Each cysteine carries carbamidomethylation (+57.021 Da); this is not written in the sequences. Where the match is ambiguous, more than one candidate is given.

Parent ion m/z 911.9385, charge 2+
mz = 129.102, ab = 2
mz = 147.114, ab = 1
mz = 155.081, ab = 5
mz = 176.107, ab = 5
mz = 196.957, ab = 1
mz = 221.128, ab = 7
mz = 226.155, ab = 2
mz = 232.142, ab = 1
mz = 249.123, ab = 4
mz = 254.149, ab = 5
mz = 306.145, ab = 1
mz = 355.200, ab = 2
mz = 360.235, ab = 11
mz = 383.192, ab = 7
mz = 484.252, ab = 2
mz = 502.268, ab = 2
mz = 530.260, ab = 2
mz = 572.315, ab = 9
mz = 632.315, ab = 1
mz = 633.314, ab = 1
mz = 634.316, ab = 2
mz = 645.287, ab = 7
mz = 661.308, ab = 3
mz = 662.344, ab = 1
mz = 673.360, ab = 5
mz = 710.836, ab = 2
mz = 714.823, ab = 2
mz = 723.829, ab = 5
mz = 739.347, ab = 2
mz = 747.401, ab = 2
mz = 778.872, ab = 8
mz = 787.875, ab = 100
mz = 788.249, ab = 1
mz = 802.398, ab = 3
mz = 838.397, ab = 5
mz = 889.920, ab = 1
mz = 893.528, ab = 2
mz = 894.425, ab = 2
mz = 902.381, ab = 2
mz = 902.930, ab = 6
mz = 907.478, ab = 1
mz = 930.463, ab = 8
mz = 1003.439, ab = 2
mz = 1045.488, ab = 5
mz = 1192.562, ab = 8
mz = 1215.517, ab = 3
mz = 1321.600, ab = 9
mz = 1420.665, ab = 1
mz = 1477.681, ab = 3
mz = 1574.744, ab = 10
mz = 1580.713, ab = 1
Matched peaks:
mz,ion
147.114,y1
360.235,y3
572.315,y5
673.360,y6
802.398,y7
930.463,y8
1045.488,y9
1192.562,y10
1321.600,y11
661.308,y11++
1420.665,y12
710.836,y12++
1477.681,y13
739.347,y13++
1574.744,y14
787.875,y14++
838.397,y15++
249.123,b2
502.268,b5
129.102,y1-H2O
778.872,y14-H2O++
484.252,b5-H2O
1003.439,b9-H2O
221.128,a2
902.930,prec-H2O++
155.081,internal-PG
254.149,internal-PGV
355.200,internal-TPGV
383.192,internal-PGVE
530.260,internal-PGVEF
645.287,internal-PGVEFD
Candidate: FTPGVEFDQETPDGRK (0.99)
Modified residues: none | Elemental formula: C80H119N21O28 | Cleavages seen: 13 of 15 | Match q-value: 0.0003 | Protein: Fatty acid-binding protein, muscle (PSYICH_LOCUS9855, A0A9P0D148) | Residues: 67-82 | Measured neutral mass: 1821.862 Da

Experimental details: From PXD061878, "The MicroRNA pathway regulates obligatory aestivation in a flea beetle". Species sampled: Psylliodes chrysocephalus. The sample: material: whole body, adult females (pool of 4). Proteins were subjected to digestion with trypsin. Spectra were acquired by HCD fragmentation; the instrument was Q Exactive.